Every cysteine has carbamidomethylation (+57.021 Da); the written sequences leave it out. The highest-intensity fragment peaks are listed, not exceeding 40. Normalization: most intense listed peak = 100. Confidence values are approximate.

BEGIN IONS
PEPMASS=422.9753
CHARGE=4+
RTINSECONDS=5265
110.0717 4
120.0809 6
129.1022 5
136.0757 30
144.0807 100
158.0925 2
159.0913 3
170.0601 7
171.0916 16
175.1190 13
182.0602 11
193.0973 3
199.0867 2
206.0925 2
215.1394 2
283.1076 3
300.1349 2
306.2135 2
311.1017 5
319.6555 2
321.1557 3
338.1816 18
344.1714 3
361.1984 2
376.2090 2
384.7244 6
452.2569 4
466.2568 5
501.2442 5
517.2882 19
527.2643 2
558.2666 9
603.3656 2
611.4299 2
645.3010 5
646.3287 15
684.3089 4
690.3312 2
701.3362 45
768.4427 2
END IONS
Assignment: KLFIHEYISGYYR
Conf.: 0.99
Modifications: none; Molecular formula: C82H117N19O20; Theoretical neutral mass: 1687.8722 Da; Error: -0.1 ppm; Share of listed intensity explained: 30%; Bonds covered: 7 of 12; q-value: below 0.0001; Species: Mus musculus; Order not shown by the fragments: K1-E6
Interpreted peaks:
136.0757  Imm-Y
338.1816  y2
175.1190  y1
558.2666  y4
384.7244  b6^2+
120.0809  Imm-F
466.2568  b7^2+
501.2442  y3
645.3010  y5
110.0717  Imm-H
321.1557  y2-NH3
768.4427  b6
158.0925  y1-NH3
376.2090  b6-NH3^2+
527.2643  internal FIHE

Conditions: Sample from Mus musculus. Recorded for this sample: genotype: wild type; material: kidney; extract: integral membrane fraction (carbonate-extracted); time: adult. Proteins were cut into peptides with trypsin.